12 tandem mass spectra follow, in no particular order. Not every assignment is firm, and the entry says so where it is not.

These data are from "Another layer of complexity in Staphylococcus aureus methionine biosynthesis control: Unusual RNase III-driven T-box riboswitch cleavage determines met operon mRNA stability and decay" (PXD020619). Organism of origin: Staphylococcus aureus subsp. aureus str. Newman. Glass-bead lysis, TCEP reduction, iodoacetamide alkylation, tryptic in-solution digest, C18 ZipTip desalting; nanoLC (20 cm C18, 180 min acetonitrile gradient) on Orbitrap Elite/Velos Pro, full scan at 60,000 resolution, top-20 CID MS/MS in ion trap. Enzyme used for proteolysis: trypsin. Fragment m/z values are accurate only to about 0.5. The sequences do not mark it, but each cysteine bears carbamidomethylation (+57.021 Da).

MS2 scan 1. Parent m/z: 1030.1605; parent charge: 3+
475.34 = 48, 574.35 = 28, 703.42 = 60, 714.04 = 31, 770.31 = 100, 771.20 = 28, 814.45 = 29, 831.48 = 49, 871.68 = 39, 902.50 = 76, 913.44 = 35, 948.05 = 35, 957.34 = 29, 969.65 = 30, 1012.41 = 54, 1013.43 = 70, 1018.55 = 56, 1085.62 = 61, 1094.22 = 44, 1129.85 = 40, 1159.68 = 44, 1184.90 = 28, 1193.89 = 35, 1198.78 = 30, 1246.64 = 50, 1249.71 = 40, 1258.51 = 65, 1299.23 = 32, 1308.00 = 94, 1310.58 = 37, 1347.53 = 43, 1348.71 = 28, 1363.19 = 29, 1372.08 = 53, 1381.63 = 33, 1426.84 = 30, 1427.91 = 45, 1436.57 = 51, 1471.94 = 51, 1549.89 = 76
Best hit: AQQAAIKEEASANNLSDTSQEAQEVQEAK (high)
Explained intensity: 65%
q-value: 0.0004
Organism: Staphylococcus aureus
Observed mass: 3087.460 Da
Peaks accounted for: y4 (475.34), y5 (574.35), y6 (703.42), y7 (831.48), y8 (902.50), y10 (1159.68), y11 (1246.64), y14 (1549.89), y24 2+ (1310.58), y26 2+ (1381.63), b9 (969.65), b12 (1198.78), b14 (1426.84), b14 2+ (714.04), b15 2+ (770.31), b17 2+ (871.68), b21 2+ (1094.22), b22 2+ (1129.85), b23 2+ (1193.89), b24 2+ (1258.51), b25 2+ (1308.00), b26 2+ (1372.08), b28 2+ (1471.94), b19-NH3 2+ (957.34), b23-H2O 2+ (1184.90)

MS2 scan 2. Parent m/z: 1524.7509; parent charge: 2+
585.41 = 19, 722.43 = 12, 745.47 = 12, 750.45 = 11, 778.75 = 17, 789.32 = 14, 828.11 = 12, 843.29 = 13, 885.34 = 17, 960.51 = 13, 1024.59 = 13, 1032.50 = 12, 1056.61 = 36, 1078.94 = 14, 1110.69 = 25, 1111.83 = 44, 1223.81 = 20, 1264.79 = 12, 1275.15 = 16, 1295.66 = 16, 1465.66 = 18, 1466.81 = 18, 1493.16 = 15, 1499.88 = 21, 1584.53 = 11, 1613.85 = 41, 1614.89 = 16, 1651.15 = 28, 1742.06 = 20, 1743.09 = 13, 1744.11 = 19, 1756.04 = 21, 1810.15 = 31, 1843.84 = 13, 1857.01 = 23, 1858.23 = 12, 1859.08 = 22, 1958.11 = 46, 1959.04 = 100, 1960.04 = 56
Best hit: STFNNTIVTITDEFGNALSWSSAGALGFK (fairly high)
Explained intensity: 19%
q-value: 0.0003
Organism: Staphylococcus aureus
Observed mass: 3047.487 Da
Peaks accounted for: y11 (1110.69), y12 (1223.81), y17 (1742.06), y18 (1857.01), y19 (1958.11), b9-H2O (960.51), y8 or a7 (750.45), y17 13C (1743.09)

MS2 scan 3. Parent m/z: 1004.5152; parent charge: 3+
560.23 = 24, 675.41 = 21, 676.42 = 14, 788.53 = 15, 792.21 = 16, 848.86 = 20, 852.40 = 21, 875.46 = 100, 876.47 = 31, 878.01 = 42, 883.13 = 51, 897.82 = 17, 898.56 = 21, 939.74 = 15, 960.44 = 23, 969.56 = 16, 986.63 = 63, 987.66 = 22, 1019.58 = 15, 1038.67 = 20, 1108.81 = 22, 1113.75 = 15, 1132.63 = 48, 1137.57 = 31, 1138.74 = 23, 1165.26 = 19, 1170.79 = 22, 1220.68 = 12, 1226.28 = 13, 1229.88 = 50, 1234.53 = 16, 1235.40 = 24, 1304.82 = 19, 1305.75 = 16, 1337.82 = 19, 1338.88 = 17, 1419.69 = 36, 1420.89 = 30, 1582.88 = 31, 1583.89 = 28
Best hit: LVVLYDSNDISLDGELNKAFSENTKAR (low)
Observed mass: 3010.524 Da
Peaks accounted for: b9 (1019.58), b10 (1132.63), b26 2+ (1419.69), a6 (675.41)

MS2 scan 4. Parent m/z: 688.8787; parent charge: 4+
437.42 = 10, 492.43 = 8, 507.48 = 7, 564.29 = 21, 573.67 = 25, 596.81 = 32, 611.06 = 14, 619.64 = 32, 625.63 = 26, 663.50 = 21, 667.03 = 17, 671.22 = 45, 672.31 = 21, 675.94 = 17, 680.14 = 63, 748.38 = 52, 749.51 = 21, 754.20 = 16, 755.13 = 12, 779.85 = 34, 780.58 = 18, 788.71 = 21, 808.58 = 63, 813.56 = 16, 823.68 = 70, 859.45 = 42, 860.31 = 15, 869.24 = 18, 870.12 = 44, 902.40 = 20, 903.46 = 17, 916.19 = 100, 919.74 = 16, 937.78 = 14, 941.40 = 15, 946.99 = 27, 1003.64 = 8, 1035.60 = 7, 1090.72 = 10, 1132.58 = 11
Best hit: LVDKLQVHDKEIDLASSLQQTMLK (fairly high)
Explained intensity: 24%
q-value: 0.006
Organism: Staphylococcus aureus
Observed mass: 2751.486 Da
Peaks accounted for: y4 (492.43), y6 (748.38), y9 (1035.60), b14 2+ (823.68), b15 2+ (859.45), b15 3+ (573.67), b17 2+ (946.99), y6 13C (749.51)

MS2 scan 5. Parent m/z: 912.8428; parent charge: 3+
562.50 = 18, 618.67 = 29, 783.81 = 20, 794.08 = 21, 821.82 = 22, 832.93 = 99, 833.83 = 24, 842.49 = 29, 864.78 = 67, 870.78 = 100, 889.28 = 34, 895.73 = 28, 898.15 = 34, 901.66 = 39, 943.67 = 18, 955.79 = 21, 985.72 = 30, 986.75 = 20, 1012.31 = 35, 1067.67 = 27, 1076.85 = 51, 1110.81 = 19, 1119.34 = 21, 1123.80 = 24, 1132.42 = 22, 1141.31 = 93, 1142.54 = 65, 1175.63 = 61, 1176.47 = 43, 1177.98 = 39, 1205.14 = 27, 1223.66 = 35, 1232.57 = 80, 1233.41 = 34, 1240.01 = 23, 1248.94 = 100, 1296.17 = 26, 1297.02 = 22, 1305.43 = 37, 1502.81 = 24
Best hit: KISKEELDQTLTDLHKENLLLQK (fairly high)
Explained intensity: 15%
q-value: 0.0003
Organism: Staphylococcus aureus
Observed mass: 2735.507 Da
Peaks accounted for: y8 (985.72), y10 2+ (618.67), y20 2+ (1205.14), b8 (943.67), b20 2+ (1175.63), b20 3+ (783.81), b21 3+ (821.82), y8 13C (986.75)

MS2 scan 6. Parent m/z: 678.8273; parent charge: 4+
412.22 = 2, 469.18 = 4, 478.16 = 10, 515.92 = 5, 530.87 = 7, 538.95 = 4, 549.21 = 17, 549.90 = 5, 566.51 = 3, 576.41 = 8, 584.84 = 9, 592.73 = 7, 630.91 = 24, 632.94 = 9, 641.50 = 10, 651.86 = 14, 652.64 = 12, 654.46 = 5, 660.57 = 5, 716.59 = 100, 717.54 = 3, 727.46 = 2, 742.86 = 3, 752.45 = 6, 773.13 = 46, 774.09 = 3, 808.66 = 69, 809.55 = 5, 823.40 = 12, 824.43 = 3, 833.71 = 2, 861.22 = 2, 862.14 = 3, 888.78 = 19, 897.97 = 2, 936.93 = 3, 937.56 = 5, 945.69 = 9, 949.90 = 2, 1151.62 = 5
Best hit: DRDMSFANCALPYVIGEVVEDRR (fairly high)
Explained intensity: 73%
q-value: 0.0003
Organism: Staphylococcus aureus
Observed mass: 2711.280 Da
Peaks accounted for: y12 2+ (716.59), y12 3+ (478.16), y13 2+ (773.13), y14 2+ (808.66), y15 2+ (888.78), y16 2+ (945.69), y16 3+ (630.91), b6 (752.45), b7 (823.40), b7 2+ (412.22), b8 (937.56), b9 2+ (549.21), b10 2+ (584.84), b11 2+ (641.50), b7 13C (824.43)

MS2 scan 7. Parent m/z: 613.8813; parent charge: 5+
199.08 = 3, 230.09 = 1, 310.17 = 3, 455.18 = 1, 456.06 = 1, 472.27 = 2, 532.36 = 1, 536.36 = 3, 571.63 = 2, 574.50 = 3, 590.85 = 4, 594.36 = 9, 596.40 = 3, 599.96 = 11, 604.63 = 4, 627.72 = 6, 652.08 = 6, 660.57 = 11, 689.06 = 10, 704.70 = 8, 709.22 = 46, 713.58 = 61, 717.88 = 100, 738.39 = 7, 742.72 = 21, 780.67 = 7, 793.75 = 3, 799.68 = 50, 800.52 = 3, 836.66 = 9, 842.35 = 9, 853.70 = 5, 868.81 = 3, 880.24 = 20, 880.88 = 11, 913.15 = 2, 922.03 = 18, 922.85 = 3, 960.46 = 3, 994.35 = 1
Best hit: VVDNNQGGGTHYYPNNHGKFDSQPEYK (fairly high)
Explained intensity: 27%
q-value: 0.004
Observed mass: 3064.370 Da
Peaks accounted for: y2 (310.17), y4 (536.36), y10 2+ (599.96), y20 3+ (780.67), y21 3+ (799.68), y22 3+ (842.35), y23 3+ (880.24), b2 (199.08), y18 3+ or b14-H2O 2+ (742.72)

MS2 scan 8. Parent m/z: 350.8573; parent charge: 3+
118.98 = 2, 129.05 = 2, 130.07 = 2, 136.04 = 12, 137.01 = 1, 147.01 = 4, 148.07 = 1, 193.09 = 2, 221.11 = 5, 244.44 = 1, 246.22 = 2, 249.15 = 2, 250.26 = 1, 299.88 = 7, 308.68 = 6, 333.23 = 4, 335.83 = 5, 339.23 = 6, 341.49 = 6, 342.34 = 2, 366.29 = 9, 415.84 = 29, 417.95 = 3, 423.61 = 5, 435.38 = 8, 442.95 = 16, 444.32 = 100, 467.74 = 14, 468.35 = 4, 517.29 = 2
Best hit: YGVDQNKVK (high)
Explained intensity: 66%
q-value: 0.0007
Organism: Staphylococcus aureus
Observed mass: 1049.550 Da
Peaks accounted for: y1 (147.01), y5 2+ (308.68), y6 2+ (366.29), y7 2+ (415.84), y8 2+ (444.32), b2 (221.11), b6 2+ (339.23), y1-H2O (129.05), immonium Y (136.04)

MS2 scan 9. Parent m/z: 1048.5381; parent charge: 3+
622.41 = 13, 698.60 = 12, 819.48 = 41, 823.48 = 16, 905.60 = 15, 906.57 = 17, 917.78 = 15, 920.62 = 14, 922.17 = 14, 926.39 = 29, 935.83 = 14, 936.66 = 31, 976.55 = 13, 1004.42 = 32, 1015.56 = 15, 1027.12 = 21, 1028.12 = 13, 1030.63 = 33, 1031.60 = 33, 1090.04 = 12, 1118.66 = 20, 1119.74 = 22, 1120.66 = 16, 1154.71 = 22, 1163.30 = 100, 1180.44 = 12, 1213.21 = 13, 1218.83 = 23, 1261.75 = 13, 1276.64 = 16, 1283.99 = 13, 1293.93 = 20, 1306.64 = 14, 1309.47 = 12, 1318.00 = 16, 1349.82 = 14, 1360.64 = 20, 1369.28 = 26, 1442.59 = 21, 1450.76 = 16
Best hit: DKANYQVPYTITVNGTSQNILSNLTFNK (fairly high)
Explained intensity: 46%
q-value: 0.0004
Organism: Staphylococcus aureus
Observed mass: 3142.592 Da
Peaks accounted for: y5 (622.41), y7 (823.48), y8 (936.66), y17 2+ (926.39), y21 2+ (1163.30), y26 2+ (1450.76), b7 (819.48), b10 (1180.44), b23 2+ (1261.75), b26 2+ (1442.59), y9-H2O (1031.60), y27-H2O 3+ (1004.42), b24-H2O 2+ (1309.47), y23 2+ or b11-NH3 (1276.64)

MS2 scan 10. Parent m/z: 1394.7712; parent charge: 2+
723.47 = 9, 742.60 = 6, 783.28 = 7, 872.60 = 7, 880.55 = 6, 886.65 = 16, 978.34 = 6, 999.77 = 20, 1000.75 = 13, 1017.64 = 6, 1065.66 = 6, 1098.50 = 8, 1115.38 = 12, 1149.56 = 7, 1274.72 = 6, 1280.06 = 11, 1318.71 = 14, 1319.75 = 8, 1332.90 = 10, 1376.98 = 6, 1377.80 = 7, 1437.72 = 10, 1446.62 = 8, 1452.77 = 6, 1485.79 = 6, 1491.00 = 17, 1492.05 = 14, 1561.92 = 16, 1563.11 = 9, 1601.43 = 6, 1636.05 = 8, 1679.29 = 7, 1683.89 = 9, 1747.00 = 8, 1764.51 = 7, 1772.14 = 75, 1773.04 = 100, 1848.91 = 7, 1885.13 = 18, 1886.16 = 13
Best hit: YSVLTAVGLLPIATAGINIEAMMIGAAK (low)
Observed mass: 2787.528 Da
Peaks accounted for: y13 (1318.71), y15 (1491.00), y16 (1561.92), y18 (1772.14), y19 (1885.13), b15-H2O (1452.77), b9-H2O or y18 2+ (886.65), b10-H2O or y20 2+ (999.77), y13 13C (1319.75), y15 13C (1492.05), y16 13C (1563.11), y18 13C (1773.04), y19 13C (1886.16)

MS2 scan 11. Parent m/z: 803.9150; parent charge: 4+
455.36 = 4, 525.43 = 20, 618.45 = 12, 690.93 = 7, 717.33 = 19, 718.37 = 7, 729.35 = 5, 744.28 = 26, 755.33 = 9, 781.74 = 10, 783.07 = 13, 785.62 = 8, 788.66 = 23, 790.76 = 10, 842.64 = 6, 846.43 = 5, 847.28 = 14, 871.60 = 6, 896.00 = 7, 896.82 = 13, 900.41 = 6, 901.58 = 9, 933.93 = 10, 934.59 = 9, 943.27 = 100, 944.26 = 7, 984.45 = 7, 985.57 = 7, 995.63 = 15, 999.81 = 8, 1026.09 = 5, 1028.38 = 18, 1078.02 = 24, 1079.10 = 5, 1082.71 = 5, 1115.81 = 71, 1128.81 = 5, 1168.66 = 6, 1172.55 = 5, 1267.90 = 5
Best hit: QADVIMVLLPDEIQGDVYKNEIEPNLEK (fairly high)
Explained intensity: 22%
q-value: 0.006
Organism: Staphylococcus aureus
Observed mass: 3211.631 Da
Peaks accounted for: y6 (729.35), y19 2+ (1115.81), y19 3+ (744.28), y20 3+ (781.74), y24 3+ (933.93)

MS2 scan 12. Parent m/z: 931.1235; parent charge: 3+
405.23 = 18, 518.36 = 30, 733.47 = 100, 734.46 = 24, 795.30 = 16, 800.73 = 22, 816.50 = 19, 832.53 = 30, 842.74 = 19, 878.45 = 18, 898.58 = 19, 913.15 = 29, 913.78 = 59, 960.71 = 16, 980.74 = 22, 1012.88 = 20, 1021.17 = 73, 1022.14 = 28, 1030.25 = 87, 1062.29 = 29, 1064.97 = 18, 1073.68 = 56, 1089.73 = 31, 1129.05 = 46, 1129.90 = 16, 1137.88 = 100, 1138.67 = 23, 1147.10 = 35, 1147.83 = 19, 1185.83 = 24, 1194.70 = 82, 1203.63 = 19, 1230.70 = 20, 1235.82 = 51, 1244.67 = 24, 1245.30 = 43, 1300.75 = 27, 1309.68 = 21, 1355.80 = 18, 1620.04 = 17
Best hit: MIHQNTIYTAGIETEEQVSQLTER (fairly high)
Explained intensity: 51%
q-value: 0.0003
Organism: Staphylococcus aureus
Observed mass: 2790.349 Da
Peaks accounted for: y3 (405.23), y4 (518.36), y6 (733.47), y7 (832.53), y8 (960.71), y9 (1089.73), b11 (1230.70), b17 2+ (980.74), b18 2+ (1030.25), b19 2+ (1073.68), b20 2+ (1137.88), b22 2+ (1244.67), b18-H2O 2+ (1021.17), b22-H2O 2+ (1235.82), b19-H2O 2+ or b19-NH3 2+ (1064.97), y6 13C (734.46)